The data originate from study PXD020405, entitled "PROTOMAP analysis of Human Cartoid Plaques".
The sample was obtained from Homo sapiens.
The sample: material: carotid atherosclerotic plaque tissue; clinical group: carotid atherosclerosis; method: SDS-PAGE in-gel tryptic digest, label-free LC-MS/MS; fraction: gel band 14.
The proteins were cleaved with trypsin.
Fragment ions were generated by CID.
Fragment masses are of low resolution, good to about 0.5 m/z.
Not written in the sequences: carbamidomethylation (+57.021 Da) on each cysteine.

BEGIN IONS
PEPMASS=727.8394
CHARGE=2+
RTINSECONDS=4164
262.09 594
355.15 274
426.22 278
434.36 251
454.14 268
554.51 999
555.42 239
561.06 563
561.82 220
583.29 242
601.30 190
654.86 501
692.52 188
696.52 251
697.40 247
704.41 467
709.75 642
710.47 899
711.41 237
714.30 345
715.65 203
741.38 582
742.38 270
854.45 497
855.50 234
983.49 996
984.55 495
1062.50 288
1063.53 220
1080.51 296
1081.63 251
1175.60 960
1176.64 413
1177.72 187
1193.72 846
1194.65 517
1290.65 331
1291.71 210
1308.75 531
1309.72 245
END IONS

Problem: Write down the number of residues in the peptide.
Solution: Its length is 12 residues.

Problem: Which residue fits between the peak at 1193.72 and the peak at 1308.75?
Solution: Between the peaks lies a gap of 115.03, matching aspartate (D), for which the residue mass is 115.03.

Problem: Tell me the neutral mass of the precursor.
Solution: From (m/z − 1.00728) × 2 we get 1453.664 Da.

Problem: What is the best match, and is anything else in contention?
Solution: EENVEIHQTLDQ [confident]

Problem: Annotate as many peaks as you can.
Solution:
y2	262.09
b3-H2O	355.15
b7(2+)	426.22
b4-H2O	454.14
b5-H2O	583.29
b5	601.30
b6	714.30
y6	741.38
y6 iso1	742.38
y7	854.45
y7 iso1	855.50
y8	983.49
y8 iso1	984.55
b9-H2O	1062.50
b9-H2O iso1	1063.53
b9	1080.51
b9 iso1	1081.63
b10-H2O	1175.60
b10-H2O iso1	1176.64
b10	1193.72
b10 iso1	1194.65
b11-H2O	1290.65
b11-H2O iso1	1291.71
b11	1308.75
b11 iso1	1309.72

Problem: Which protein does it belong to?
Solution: Isoform 2 of Tropomyosin beta chain (TPM2, P07951-2), residues 265 to 276; number of other genes with the same peptide: 1.